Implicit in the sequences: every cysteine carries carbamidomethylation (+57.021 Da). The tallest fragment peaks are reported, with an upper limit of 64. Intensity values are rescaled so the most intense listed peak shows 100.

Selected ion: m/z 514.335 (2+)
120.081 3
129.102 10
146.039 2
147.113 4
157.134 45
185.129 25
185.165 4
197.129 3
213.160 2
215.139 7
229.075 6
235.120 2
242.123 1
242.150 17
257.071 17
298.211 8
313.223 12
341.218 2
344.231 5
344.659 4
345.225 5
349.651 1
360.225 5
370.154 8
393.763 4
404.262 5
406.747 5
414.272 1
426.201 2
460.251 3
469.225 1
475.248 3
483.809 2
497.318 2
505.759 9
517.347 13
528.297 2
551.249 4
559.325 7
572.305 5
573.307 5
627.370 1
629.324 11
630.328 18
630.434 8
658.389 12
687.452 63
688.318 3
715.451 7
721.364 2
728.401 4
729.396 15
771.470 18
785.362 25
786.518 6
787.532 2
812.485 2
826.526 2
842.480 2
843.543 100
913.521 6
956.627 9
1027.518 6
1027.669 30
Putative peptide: AIGVGLITRK
Match confidence: probable
Next best: ALGVGLITRK, unlikely
These differ only by I and L, which have the same mass.
Mods: none | Monoisotopic mass: 1026.6550 Da | Intensity explained: 59% | Bonds covered: 8 of 9 | Order taken from the database: T8-R9
What each peak is, taking the likeliest candidate: 129.102 is y1-H2O+, 147.113 is y1+, 157.134 is a2+, 185.129 is b2+, 197.129 is IT-H2O internal, 215.139 is IT internal, 242.150 is b3+, 313.223 is a4+, 341.218 is b4+, 344.231 is y6++, 393.763 is y7++, 404.262 is y3+, 517.347 is y4+, 630.434 is y5+, 687.452 is y6+, 786.518 is y7+, 843.543 is y8+, 956.627 is y9+, 1027.669 is precursor+

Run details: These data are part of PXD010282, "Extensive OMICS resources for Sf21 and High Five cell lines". Species listed for the study: Spodoptera frugiperda and Trichoplusia ni. The sample: strain: High Five; material: cells; extract: tryptic peptides, high pH reversed-phase prefractionated; method: MaxQuant Andromeda peak list, HCD FTMS. Proteins were proteolysed with trypsin. Fragments with a clear isotope pattern were recalculated as singly charged ions.